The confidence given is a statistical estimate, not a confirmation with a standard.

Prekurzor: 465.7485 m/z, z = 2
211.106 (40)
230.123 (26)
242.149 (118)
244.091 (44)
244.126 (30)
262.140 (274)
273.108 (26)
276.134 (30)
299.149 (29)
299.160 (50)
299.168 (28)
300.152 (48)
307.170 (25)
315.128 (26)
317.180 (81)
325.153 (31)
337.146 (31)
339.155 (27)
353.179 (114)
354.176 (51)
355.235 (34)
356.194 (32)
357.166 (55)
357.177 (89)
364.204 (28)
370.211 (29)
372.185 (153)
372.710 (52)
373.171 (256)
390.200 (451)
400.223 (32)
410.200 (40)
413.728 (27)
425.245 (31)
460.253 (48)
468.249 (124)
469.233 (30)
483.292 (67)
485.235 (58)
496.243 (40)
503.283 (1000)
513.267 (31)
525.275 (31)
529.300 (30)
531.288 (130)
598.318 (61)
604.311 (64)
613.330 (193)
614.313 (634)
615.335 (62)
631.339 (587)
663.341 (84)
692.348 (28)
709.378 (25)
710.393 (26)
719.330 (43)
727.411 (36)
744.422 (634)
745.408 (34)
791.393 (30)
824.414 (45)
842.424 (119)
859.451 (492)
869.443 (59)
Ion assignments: y4 = 503.28, y5-NH3 = 614.31, y6 = 744.42, y5 = 631.34, y7 = 859.45, y3 = 390.20, y2 = 262.14, y3-NH3 = 373.17, y5-H2O = 613.33, y3-H2O = 372.19, y7-NH3 = 842.42, int. LQ = 242.15, int. DLQ = 357.18, int. LQLQ = 483.29, int. QLQD = 485.24, y6 2+ = 372.71, b3 = 300.15, int. QD = 244.09, b4-H2O = 410.20, y6-NH3 = 727.41, int. LQL = 355.24, y2-H2O = 244.13, y6-NH3 2+ = 364.20, y5-H2O 2+ = 307.17
Plausible peptides:
- ADLQLQDK, 99%
Mods: none
Calculated mass: 929.4818 Da
Mass error: +0.7 ppm
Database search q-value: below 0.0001
Organism: Caulobacter vibrioides
Measured neutral mass: 929.482 Da
Residues the ladder does not order: D7-K8

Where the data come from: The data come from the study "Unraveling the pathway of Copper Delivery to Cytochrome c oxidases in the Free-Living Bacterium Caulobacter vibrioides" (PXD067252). The sample material stems from Caulobacter vibrioides NA1000. Experimental condition: strain: NA1000; material: whole cells. Enzymatic digestion was performed using trypsin. Instrument of acquisition: timsTOF Pro.